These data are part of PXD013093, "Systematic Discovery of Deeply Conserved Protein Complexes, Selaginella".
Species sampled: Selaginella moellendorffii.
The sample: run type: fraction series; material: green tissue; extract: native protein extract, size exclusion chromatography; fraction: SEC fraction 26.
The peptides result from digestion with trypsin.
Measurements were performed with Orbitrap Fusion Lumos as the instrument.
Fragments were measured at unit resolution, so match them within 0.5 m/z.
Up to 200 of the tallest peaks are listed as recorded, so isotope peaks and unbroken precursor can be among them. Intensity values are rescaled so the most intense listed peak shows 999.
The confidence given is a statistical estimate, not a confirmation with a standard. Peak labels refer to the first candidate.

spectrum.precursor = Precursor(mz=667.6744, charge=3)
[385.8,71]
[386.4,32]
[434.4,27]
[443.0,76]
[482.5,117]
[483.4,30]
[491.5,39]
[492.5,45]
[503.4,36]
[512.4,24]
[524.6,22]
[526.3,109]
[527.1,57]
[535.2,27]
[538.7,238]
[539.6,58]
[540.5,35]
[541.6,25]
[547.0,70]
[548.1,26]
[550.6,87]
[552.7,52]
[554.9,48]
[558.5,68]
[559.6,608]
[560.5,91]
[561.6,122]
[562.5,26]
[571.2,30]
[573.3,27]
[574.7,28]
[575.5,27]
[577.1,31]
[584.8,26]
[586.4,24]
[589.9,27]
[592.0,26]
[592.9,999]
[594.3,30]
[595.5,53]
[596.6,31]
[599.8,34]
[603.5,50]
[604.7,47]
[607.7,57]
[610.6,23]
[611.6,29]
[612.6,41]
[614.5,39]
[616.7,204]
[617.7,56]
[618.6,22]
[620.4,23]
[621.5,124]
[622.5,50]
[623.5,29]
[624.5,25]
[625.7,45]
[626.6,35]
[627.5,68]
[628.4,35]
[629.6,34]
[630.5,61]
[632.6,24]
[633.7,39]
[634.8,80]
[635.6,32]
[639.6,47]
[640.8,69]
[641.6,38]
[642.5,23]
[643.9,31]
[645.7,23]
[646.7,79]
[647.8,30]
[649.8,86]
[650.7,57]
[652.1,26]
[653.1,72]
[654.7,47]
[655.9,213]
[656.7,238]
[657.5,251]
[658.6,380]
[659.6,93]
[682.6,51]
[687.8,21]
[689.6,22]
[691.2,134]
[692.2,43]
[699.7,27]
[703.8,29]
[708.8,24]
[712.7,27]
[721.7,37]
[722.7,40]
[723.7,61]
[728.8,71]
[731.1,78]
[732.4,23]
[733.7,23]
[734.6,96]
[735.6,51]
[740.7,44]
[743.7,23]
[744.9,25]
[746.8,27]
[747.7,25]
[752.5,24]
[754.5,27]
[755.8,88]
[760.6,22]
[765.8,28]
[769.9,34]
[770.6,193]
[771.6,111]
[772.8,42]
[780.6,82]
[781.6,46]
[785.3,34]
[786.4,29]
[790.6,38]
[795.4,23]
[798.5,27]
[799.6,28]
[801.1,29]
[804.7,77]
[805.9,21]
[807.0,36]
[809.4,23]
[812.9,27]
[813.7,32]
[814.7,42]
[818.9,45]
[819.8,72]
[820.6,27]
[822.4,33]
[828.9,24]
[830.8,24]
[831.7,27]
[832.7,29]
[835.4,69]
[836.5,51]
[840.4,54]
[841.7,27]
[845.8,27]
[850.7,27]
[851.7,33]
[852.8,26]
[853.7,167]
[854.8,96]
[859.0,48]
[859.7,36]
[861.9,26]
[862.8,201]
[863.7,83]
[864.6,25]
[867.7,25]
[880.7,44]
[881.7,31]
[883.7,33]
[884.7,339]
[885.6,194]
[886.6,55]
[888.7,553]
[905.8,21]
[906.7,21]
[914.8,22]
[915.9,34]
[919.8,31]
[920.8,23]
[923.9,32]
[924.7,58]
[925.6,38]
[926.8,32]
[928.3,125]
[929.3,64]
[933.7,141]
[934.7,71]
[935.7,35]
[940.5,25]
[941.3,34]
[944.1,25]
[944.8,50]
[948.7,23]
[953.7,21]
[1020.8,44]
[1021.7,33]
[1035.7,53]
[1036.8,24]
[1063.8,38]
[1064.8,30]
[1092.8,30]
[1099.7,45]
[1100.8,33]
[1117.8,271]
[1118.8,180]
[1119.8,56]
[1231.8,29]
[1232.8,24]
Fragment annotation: y4 at 492.5, y5 +E at 621.5, y6 +I at 734.6, y8 +AQ at 933.7, y10 +PS at 1117.8, y10²⁺ at 559.6, y11 +N at 1231.8, y11²⁺ at 616.7, b5 at 558.5, b6 +V at 657.5, b7 +L at 770.6, b8 +N at 884.7, b12²⁺ at 634.8, b13²⁺ +I at 691.2, b14²⁺ +E at 755.8, b16²⁺ +DV at 862.8, b17²⁺ +M at 928.3, y10-H2O²⁺ at 550.6, b9-H2O²⁺ at 482.5, b11-H2O²⁺ at 561.6, b16-H2O²⁺ at 853.7, y5 iso1 at 622.5, y6 iso1 at 735.6, b7 iso1 at 771.6, b8 iso1 at 885.6, y8 iso1 at 934.7, y10 iso1 at 1118.8, y11 iso1 at 1232.8
Rank 1: HFSSVVLNPSAQIEDVMK
Match confidence: firm
Modified residues: none; Monoisotopic mass: 2000.0037 Da; Mass error: -1.2 ppm; Matched intensity: 31%; Bonds covered: 10 of 17; Protein match: 3-hydroxyisobutyryl-CoA hydrolase (SELMODRAFT_120298, D8SM52); Observed mass: 2000.001 Da; Order not fixed by the main ion series: H1-V5, P9-S10, A11-Q12, D15-V16